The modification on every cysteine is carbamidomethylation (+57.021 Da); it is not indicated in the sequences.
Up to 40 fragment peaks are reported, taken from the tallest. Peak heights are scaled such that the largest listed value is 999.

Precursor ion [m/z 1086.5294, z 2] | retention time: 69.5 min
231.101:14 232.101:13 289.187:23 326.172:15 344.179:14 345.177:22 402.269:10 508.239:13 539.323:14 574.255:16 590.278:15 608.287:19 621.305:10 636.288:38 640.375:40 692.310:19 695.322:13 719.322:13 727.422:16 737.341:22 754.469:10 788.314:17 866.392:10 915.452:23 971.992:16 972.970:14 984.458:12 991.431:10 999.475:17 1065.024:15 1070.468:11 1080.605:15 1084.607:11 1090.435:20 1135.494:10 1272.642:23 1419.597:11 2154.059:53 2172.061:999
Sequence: TEIYETYGMTETITHIAAK, 99%
Elemental formula: C96H150N22O33S
Monoisotopic mass: 2171.0456 Da
Precursor error: -0.6 ppm
Intensity explained: 76%
Bond coverage: 11 of 18
Order not fixed by the main ion series: T1-E2, Y4-E5, G8-M9, T10-T12, A17-K19
Assignments: 289.187 -> y3, 402.269 -> y4, 539.323 -> y5, 640.375 -> y6, 1084.607 -> y10, 1272.642 -> y12, 231.101 -> b2, 344.179 -> b3, 636.288 -> b5, 737.341 -> b6, 1419.597 -> b12, 326.172 -> b3-H2O, 719.322 -> b6-H2O, 1070.468 -> b9-H2O, 2172.061 -> parent

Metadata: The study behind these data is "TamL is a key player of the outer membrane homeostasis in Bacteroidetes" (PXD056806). Source organism: Flavobacterium johnsoniae. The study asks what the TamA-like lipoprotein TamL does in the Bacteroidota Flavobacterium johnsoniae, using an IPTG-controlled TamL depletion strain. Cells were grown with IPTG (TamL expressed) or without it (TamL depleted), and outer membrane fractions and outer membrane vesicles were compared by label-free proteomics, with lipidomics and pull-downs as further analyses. Proteins were cut into peptides with trypsin. Acquisition was done on timsTOF Pro.